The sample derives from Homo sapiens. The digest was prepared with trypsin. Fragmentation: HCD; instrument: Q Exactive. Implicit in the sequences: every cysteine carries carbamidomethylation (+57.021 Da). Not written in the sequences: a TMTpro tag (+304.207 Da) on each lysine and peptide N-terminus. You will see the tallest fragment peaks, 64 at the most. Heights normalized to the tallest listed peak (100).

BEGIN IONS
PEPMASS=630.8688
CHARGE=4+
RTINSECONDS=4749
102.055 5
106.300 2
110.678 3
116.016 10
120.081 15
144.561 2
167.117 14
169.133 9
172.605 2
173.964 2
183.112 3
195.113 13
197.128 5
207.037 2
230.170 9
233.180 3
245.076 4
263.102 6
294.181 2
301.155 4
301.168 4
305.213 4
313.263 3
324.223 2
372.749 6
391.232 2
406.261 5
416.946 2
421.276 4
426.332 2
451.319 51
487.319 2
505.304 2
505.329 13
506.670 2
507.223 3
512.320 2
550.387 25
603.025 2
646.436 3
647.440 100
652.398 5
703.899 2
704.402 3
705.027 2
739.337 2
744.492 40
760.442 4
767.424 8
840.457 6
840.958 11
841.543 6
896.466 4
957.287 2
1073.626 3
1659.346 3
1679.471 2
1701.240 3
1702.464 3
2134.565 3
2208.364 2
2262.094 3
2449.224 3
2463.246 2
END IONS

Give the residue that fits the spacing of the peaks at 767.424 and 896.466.
The separation is 129.042, consistent with glutamate (E) at residue mass 129.043.

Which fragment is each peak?
647.440	y3
451.319	y1
744.492	y4
550.387	y2
120.081	Imm-F
167.117	int(PP-CO)
195.113	int(PP)
505.329	b2
840.958	b12(2+)+i
169.133	int(PV-CO)
767.424	b4
372.749	y4(2+)
840.457	b12(2+)
841.543	y5
263.102	int(FD)
406.261	b1
652.398	b3
102.055	Imm-E
197.128	int(PV)
421.276	y5(2+)
245.076	int(DE)
760.442	b11(2+)
305.213	tag ion
896.466	b5
704.402	b10(2+)+i
391.232	int(PPPV)
487.319	b2-H2O
324.223	y3(2+)
703.899	b10(2+)
294.181	int(PPV)

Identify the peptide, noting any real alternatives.
- TVFDEAIRAVLCPPPVK (confident, 99%)

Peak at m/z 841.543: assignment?
For m/z 841.543, the assignment is y5: the last 5 residues (PPPVK), charge 1+.

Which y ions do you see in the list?
y1, y2, y3, y4 and y5.

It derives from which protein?
Ras-related C3 botulinum toxin substrate 1 (RAC1, P63000), residues 167 to 183; the same sequence is also encoded elsewhere (other genes: 1).